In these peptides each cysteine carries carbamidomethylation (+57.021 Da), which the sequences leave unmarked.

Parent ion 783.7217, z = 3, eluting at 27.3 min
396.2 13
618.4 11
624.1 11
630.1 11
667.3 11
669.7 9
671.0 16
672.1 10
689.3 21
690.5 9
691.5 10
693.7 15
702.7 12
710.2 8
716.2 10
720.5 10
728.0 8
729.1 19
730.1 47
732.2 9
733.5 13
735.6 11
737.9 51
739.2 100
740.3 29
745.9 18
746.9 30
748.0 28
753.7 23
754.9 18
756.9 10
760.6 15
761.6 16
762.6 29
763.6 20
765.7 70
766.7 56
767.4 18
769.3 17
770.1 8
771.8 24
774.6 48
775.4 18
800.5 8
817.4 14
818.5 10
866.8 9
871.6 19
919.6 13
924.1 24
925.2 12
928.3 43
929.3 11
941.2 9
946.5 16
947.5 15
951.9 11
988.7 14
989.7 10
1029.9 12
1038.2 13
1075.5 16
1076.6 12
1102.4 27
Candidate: [-17.0265]-QGGLGVIHKNMGVEEQADEVQK (very high)
PTMs: cyclisation to pyroglutamate on the N-terminus
Mass error: +0.1 ppm
Explained intensity: 27%
Backbone bonds with an ion: 13 of 21
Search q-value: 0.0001
Protein match: Inosine-5'-monophosphate dehydrogenase (guaB, P65169)
Location: 66-87
Taxon: Staphylococcus aureus
Order not shown by the fragments: G2-G5, H8-K9, N10-V13, Q21-K22
Annotated peaks: 618.4 y5, 689.3 y6, 817.4 y7, 946.5 y8, 1075.5 y9, 739.2 y13++, 871.6 y15++, 928.3 y16++, 746.9 y21+++, 396.2 b5, 924.1 b18++, 988.7 b19++, 1038.2 b20++, 1076.6 y9 isotope

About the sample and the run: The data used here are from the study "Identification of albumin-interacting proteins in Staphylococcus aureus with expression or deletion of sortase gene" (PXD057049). Sample from Staphylococcus aureus. Sample conditions: genotype: wild type; treatment: albumin bait; extract: albumin pull-down. The digestion used trypsin. Data were collected with CID fragmentation on LTQ Orbitrap Elite. The fragment scans are low resolution (about ±0.5 m/z).